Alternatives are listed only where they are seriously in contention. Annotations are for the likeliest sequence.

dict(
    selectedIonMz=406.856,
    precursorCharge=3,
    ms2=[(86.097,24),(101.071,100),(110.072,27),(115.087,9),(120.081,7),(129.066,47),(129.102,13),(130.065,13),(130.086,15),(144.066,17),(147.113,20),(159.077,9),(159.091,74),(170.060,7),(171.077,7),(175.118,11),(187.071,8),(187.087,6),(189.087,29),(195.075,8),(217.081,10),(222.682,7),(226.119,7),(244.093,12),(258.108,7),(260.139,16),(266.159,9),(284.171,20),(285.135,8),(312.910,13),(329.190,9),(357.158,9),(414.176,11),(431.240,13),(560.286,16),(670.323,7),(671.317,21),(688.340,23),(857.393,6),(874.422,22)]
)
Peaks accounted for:
101.071: a2+
159.091: W immonium
129.066: b2+
189.087: internal-DT-CO
110.072: H immonium
688.340: y5+
874.422: y6+
671.317: y5-NH3+
284.171: y2+
147.113: y1+
560.286: y4+
130.086: y1-NH3+
129.102: y1-H2O+
431.240: y3+
244.093: b3+
414.176: internal-EFH
217.081: internal-DT
266.159: y2-H2O+
159.077: internal-AD-CO
187.071: internal-AD
285.135: internal-FH
120.081: F immonium
258.108: internal-QE
857.393: y6-NH3+
Suggested sequence: GADTWQEFHK [0.99]
Mods: none | Residues whose order the peaks leave open: G1-A2

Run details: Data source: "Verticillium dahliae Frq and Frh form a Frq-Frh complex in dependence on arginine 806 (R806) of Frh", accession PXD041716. Sample species: Verticillium dahliae JR2. Sample details: strain: JR2; material: mycelium; medium: simulated xylem medium; time: 2 days; extract: GFP pull-down eluate. Digestion was done with trypsin. Instrument used: Q Exactive HF. Note that fragments of known charge are reported as if singly charged.